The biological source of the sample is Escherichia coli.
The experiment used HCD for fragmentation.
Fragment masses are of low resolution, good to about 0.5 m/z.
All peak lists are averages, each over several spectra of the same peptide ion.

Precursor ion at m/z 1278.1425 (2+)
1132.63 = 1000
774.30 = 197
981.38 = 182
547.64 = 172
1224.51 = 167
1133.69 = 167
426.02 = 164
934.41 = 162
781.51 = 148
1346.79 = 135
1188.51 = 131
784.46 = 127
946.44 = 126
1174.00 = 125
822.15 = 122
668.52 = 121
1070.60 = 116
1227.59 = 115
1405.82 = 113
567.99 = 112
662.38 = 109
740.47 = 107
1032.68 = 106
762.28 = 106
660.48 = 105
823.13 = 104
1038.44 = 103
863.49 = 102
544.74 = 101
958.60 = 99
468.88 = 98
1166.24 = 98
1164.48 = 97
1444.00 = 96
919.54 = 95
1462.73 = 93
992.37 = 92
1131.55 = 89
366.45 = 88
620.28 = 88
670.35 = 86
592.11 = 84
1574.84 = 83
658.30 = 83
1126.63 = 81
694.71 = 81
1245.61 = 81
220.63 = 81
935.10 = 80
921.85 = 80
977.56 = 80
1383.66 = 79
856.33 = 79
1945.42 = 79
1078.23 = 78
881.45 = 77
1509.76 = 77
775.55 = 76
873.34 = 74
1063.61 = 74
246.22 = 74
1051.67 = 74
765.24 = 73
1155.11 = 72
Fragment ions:
mz,ion
762.28,y7
863.49,y8
934.41,y9
1132.63,y11
1245.61,y12
1346.79,y13
1574.84,y15
426.02,b3
668.52,b6
781.51,b7
981.38,b9
1405.82,b13-18
1133.69,y11 isotope
Rank 1: DYFAGNLSIIDTLPTATGGTPFQR (90%)
Mods: none; Chemical formula: C115H175N29O37; Matched intensity: 34%; Order not fixed by the main ion series: D1-F3, A4-N6, S8-I9, I10-D11, P14-T15, G18-R24